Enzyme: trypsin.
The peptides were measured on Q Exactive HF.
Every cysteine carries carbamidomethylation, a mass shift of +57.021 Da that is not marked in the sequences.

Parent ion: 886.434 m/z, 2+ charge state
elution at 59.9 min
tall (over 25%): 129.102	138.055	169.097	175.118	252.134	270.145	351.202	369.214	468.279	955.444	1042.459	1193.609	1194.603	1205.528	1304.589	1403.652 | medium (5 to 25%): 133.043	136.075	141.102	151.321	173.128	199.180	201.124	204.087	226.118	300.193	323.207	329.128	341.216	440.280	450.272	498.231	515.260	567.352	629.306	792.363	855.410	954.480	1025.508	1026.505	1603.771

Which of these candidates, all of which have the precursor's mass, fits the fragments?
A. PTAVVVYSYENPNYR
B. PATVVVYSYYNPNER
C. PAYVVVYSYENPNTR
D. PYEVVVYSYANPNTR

Option B.

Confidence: confident
What each peak is:
ion	m/z
y10	1304.59
y9	1205.53
y8	1042.46
b3	270.15
b3-H2O	252.13
y11	1403.65
b4	369.21
b2	169.10
b4-H2O	351.20
y7	955.44
y1	175.12
b5	468.28
y4	515.26
internal TV-CO	173.13
a2	141.10
a4	341.22
b5-H2O	450.27
y6	792.36
immonium Y	136.08
y4-NH3	498.23
y13	1603.77
internal TV	201.12
b6	567.35
internal TVV	300.19
y5	629.31